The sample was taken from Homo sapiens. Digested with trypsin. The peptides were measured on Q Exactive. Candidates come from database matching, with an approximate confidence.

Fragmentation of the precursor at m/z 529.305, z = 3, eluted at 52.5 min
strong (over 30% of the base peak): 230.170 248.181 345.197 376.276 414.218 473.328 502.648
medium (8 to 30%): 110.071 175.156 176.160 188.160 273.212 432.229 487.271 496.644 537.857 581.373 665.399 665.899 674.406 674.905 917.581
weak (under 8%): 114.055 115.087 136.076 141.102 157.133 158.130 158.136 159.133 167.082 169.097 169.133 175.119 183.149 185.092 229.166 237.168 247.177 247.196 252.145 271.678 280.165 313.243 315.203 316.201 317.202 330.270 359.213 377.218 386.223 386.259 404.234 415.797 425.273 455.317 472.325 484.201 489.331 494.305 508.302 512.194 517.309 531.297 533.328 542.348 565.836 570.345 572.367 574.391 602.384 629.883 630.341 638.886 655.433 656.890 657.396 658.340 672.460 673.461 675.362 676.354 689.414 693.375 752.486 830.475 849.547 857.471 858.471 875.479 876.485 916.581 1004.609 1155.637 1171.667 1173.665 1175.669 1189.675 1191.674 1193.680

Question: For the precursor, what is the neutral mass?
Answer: It comes to 1584.893 Da, via (m/z − 1.00728) × 3.

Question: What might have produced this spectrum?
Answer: [+229.1629]-DS[+79.9663]PFK[+229.1629]PK[+229.1629]
Confidence: firm

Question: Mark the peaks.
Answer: 230.170 cleaved tag | 237.168 y2++ | 317.202 a1 | 345.197 b1 | 376.276 y1 | 414.218 b2-H3PO4 | 415.797 y3++ | 455.317 y2-H2O | 473.328 y2 | 484.201 a2 | 489.331 y4++ | 496.644 parent-H3PO4+++ | 508.302 b5-H3PO4++ | 512.194 b2 | 537.857 y5++ | 572.367 y6-H3PO4++ | 602.384 internal PFK[+229.1629] | 658.340 b4-H3PO4